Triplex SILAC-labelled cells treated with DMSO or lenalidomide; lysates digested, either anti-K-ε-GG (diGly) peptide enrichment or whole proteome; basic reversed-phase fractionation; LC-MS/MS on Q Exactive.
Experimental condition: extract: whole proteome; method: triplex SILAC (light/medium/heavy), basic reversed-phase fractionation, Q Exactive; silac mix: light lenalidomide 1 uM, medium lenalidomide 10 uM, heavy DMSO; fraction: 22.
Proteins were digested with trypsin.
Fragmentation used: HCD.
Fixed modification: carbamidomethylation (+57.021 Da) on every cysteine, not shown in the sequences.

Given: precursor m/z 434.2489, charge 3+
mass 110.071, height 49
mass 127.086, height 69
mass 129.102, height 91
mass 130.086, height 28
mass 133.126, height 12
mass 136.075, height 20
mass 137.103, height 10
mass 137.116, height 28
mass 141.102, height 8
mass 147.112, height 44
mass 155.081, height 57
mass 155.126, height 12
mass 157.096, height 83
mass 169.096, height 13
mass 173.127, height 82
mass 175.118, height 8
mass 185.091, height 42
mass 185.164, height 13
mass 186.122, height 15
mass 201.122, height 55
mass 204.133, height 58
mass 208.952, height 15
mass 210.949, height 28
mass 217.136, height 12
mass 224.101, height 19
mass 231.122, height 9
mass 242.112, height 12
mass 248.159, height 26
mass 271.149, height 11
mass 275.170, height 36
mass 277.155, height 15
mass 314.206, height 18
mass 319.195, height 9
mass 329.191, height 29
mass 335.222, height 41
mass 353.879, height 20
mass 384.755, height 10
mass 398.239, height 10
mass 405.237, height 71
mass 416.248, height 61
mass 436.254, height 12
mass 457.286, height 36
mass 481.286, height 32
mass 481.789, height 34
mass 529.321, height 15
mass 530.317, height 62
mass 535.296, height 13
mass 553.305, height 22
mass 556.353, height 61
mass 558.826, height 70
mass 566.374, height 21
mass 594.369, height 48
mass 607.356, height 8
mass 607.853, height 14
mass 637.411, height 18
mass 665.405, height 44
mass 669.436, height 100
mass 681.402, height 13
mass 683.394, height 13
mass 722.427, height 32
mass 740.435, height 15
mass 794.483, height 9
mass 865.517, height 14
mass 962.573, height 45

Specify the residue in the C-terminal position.
The residue is lysine (K).

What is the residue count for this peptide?
The peptide is 13 residues long.

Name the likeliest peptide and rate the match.
SPGPPALKHPATK
Confidence: secure

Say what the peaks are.
129.102 -> y1-H2O+, 157.096 -> a2+, 405.237 -> y12+++, 558.826 -> y11++, 530.317 -> y10++, 416.248 -> y4+, 110.071 -> imm(H), 962.573 -> y9+, 147.112 -> y1+, 185.091 -> b2+, 481.789 -> y9++, 130.086 -> y1-NH3+, 248.159 -> y2+, 553.305 -> y5+, 353.879 -> y10+++, 224.101 -> b3-H2O+, 277.155 -> y5++, 865.517 -> y8+, 535.296 -> y5-H2O+, 681.402 -> y6+, 242.112 -> b3+, 398.239 -> y4-H2O+, 319.195 -> y3+, 794.483 -> y7+, 607.356 -> y12++